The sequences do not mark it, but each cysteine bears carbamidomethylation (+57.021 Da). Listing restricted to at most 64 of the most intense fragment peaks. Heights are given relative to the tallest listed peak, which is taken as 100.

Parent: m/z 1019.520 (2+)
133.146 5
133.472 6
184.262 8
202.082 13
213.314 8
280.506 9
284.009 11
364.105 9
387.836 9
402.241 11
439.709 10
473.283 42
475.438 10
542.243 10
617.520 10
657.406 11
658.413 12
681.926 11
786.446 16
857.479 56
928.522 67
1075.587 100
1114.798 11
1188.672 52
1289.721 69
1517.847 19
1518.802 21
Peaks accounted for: y3 at 402.241, y4 at 473.283, y6 at 657.406, y7 at 786.446, y8 at 857.479, y9 at 928.522, y10 at 1075.587, y11 at 1188.672, y12 at 1289.721, b2 at 202.082
Match: NSSTMDLTLFAAEAIALNR - almost certain
Theoretical neutral mass: 2037.0201 Da; Intensity explained: 71%; Bonds covered: 10 of 18; Source protein: MAP kinase-interacting serine/threonine-protein kinase 1 (MKNK1, Q9BUB5); Taxon: Homo sapiens; Order taken from the database: N1-S2, S3-L7, A14-I15, L17-R19

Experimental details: Organism(s): Homo sapiens. Protease for the digest: trypsin. Precursor fragmentation: HCD.